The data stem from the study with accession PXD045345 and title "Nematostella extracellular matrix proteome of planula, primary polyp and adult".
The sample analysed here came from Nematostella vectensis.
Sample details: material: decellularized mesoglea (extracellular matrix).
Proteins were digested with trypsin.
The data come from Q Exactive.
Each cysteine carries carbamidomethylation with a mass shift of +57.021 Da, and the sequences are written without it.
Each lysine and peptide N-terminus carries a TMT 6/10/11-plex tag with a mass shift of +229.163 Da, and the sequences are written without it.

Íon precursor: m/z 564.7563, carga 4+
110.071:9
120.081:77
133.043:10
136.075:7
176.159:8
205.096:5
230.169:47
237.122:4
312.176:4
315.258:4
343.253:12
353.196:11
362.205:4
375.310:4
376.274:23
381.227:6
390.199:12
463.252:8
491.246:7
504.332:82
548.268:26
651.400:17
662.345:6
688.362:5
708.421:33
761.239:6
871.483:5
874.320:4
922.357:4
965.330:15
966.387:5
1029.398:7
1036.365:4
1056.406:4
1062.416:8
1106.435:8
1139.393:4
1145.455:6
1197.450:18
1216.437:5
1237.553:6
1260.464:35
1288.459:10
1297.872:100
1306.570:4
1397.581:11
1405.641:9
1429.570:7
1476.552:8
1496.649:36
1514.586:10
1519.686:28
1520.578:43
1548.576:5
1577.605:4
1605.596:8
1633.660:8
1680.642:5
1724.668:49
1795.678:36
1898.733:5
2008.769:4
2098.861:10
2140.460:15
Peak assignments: nothing assigned
Interpretation: unassigned